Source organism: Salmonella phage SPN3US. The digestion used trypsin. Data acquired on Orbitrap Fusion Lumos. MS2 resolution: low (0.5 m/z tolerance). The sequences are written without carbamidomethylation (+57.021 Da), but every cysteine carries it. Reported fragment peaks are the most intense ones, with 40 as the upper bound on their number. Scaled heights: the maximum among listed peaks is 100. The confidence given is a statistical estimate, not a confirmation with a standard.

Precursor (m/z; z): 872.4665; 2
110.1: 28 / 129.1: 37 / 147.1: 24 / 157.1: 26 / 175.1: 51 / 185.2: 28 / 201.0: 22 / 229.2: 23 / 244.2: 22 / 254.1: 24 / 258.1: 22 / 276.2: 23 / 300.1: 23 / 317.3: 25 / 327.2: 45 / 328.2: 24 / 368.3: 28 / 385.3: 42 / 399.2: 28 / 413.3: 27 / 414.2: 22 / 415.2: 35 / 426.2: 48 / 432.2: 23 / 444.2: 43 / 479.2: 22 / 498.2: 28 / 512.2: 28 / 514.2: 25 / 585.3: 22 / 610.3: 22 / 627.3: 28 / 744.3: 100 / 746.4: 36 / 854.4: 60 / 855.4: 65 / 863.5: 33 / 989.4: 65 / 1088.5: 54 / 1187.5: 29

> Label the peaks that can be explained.
y9+ 989.4; y10+ 1088.5; y1+ 175.1; b5-H2O+ 426.2; b5+ 444.2; y6+ 746.4; precursor-H2O++ 863.5; y11+ 1187.5; y1-H2O+ 157.1; y2+ 276.2; y11-H2O++ 585.3; y2-H2O+ 258.1

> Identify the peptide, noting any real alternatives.
#1 GDATVLVVGADNKVETR 99%

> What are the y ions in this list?
y1, y2, y6, y9, y10 and y11.